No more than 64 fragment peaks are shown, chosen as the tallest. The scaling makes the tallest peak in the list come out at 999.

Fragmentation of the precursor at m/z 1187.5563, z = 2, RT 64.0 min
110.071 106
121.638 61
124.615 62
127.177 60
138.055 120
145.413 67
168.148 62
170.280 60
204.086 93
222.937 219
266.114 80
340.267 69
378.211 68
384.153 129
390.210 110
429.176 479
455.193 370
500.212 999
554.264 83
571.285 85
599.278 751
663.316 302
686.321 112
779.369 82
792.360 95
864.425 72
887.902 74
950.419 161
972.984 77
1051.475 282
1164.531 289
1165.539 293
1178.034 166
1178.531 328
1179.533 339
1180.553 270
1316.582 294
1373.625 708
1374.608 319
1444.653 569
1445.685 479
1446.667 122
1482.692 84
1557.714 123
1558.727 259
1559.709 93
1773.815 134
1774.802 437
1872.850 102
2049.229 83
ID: (ac)-QPYAVSELAGHQTSAESWGTGR
Est. probability: 0.99
Modified residues: acetylation on the N-terminus; Share of listed intensity explained: 34%; Bonds covered: 12 of 21; Protein: Large ribosomal subunit protein uL4 (RPL4, P36578); Protein's organism: Homo sapiens; Observed mass: 2373.098 Da; Residues the ladder does not order: Q1-A4, S6-E7, S14-A15, S17-W18, G19-R22
Peak labels: 110.07: imm. H, 390.21: y4, 663.32: y6, 779.37: y15++, 792.36: y7, 950.42: y9, 1051.48: y10, 1178.53: precursor-H2O++, 1179.53: y11, 1316.58: y12, 1373.63: y13, 1444.65: y14, 1557.71: y15, 1773.82: y17, 1872.85: y18

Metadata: Material from Homo sapiens was analysed. Experimental condition: material: liver tissue; method: LC-MS/MS, Q Exactive HF. The peptides result from digestion with trypsin. The fragmentation method was HCD.